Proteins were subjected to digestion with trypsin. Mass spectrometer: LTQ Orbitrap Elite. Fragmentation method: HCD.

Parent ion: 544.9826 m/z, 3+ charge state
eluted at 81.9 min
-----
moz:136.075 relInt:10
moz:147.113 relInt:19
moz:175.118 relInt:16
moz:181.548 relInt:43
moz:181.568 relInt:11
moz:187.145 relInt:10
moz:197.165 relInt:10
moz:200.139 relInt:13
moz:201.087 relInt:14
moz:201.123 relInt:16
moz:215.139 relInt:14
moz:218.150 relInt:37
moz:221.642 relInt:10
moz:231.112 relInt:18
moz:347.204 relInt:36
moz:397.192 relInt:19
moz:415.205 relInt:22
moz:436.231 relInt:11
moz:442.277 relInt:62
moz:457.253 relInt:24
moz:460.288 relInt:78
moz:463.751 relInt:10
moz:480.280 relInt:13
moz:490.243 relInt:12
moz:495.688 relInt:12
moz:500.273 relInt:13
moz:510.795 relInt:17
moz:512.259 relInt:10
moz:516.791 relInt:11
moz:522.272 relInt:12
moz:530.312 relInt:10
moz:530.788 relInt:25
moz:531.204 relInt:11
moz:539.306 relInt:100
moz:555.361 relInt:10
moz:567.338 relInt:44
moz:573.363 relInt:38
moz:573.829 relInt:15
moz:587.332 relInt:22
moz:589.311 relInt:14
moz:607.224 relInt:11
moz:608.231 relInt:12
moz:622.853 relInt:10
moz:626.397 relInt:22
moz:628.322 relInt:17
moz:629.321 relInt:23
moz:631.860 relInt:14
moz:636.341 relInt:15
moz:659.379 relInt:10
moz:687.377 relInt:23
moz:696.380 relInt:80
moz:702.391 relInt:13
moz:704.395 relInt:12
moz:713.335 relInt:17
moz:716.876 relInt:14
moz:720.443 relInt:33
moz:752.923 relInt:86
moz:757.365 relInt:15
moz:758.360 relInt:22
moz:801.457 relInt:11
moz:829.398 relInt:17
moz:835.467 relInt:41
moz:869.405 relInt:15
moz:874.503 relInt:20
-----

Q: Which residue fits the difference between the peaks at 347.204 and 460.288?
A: A difference of 113.084 is observed; it matches leucine or isoleucine (L/I), residue mass 113.084.

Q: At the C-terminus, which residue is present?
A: Arginine (R)

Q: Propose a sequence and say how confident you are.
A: KIEEIK[Carbamidomethyl]DFLLTAR
Probability correct: 90%

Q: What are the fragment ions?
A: 539.31 prec-17^3+, 752.92 y12^2+, 696.38 y11^2+, 460.29 y4, 442.28 y4-18, 567.34 y9^2+, 835.47 y7, 347.20 y3, 720.44 y6, 530.79 b8^2+, 457.25 b7^2+, 687.38 y11-18^2+, 587.33 b9^2+, 510.80 y8^2+, 175.12 y1, 215.14 internal LT, 631.86 y10^2+, 500.27 b4, 522.27 b8-17^2+, 221.64 y4-18^2+, 622.85 y10-18^2+, 187.15 internal LT-28, 555.36 y5-18

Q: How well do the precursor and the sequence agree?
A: Theory gives m/z 544.9822; the error is then +0.8 ppm.